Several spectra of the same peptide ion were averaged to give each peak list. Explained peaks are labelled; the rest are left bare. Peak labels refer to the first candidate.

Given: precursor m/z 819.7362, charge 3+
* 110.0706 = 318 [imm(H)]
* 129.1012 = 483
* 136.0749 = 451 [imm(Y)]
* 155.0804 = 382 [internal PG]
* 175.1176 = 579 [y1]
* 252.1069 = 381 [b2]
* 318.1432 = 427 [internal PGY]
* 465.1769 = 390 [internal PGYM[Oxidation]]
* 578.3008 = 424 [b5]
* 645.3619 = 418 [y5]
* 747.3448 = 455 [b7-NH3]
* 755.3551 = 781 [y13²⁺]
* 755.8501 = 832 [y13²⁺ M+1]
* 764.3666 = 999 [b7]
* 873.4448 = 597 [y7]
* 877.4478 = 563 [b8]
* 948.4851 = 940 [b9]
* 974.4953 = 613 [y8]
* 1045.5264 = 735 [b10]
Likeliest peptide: HNINVN[Deamidated]AIAPGYM[Oxidation]ATNNTQQLR (prob. 0.70) or HNIN[Deamidated]VNAIAPGYM[Oxidation]ATNNTQQLR (prob. 0.15)
Positional isomers that this scan does not fully resolve.
Protein: 2-dehydro-3-deoxy-D-gluconate 5-dehydrogenase (kduD, P37769)
Position in protein: 179-200

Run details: The sample derives from Escherichia coli. The fragmentation method was HCD.